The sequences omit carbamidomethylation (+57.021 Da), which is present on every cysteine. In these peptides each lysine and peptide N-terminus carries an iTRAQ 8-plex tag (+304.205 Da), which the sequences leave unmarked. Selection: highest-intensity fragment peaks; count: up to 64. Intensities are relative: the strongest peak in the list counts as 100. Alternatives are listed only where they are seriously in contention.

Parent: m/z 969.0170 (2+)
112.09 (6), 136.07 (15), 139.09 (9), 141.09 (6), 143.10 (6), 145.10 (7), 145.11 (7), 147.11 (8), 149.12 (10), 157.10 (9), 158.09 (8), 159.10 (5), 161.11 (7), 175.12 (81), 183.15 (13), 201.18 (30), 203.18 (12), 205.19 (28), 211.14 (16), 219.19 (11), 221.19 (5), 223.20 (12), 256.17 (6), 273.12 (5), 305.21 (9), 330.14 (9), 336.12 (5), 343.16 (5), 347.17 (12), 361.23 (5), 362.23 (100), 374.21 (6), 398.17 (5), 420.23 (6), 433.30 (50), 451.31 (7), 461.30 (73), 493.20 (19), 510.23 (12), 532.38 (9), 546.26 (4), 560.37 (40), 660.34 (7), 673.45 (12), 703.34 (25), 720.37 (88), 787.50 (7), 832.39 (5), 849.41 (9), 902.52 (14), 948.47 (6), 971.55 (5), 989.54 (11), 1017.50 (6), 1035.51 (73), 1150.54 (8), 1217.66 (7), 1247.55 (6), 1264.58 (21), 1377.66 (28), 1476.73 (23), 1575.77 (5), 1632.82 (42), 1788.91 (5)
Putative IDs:
1. GVVLNDSVEPLYGDR, 99%
Share of listed intensity explained: 76%
Cleavages seen: 12 of 14
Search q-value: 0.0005
Neutral mass: 1936.019 Da
Stretches of unproven order: P10-L11, G13-D14
Marked peaks: {"175.12": "y1", "347.17": "y3", "510.23": "y4", "720.37": "y6", "849.41": "y7", "948.47": "y8", "1035.51": "y9", "1150.54": "y10", "1264.58": "y11", "1377.66": "y12", "1476.73": "y13", "1575.77": "y14", "362.23": "b1", "461.30": "b2", "560.37": "b3", "673.45": "b4", "787.50": "b5", "902.52": "b6", "989.54": "b7", "1217.66": "b9", "158.09": "y1-NH3", "273.12": "y2-NH3", "330.14": "y3-NH3", "493.20": "y4-NH3", "703.34": "y6-NH3", "832.39": "y7-NH3", "1017.50": "y9-H2O", "1247.55": "y11-NH3", "971.55": "b7-H2O", "433.30": "a2", "532.38": "a3", "183.15": "internal PL-CO", "211.14": "internal PL", "336.12": "internal YGD", "343.16": "internal LND", "374.21": "internal PLY", "112.09": "R-NH3 immonium", "136.07": "Y immonium"}

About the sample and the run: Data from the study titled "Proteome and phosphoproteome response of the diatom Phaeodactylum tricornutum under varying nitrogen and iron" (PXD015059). The analysed material came from Phaeodactylum tricornutum. Recorded for this sample: material: cells. The protein sample was treated with trypsin for digestion. Measured on LTQ Orbitrap Velos.